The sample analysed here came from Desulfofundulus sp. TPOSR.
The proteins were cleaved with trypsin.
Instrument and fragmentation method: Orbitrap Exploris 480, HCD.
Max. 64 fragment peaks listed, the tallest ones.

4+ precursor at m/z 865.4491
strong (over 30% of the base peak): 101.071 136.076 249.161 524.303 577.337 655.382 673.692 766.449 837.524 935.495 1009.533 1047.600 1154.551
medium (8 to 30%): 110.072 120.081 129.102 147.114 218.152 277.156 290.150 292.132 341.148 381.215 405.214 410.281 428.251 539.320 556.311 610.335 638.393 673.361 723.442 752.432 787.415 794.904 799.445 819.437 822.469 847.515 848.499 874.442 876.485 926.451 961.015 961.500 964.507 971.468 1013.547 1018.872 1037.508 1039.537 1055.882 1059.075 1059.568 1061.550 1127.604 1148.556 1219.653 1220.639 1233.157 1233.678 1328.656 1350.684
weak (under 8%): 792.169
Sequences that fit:
  YLQYSPENPLHVPPWTGFIGDPVVRQYGTK (90%)
Modifications: none; Elemental formula: C163H236N40O44; Monoisotopic mass: 3457.7459 Da; Precursor error: +6.2 ppm; Matched intensity: 51%; Bond coverage: 12 of 29
Peak assignments: 101.071 [Q immonium], 110.072 [H immonium], 120.081 [F immonium], 129.102 [y1-H2O], 136.076 [Y immonium], 147.114 [y1], 249.161 [a2], 277.156 [b2], 290.150 [y5-NH3(2+)], 292.132 [internal-QY], 341.148 [internal-PEN], 405.214 [b3], 524.303 [y9(2+)], 610.335 [y11(2+)], 673.361 [y18(3+)], 673.692 [y18(3+) isotope], 819.437 [y15(2+)], 935.495 [y25(3+)], 961.015 [y17(2+)], 964.507 [y26(3+)], 1009.533 [y18(2+)], 1018.872 [y27(3+)], 1047.600 [y9], 1059.075 [y19(2+)], 1059.568 [y19(2+) isotope], 1061.550 [y28(3+)], 1127.604 [y20(2+)], 1219.653 [y11]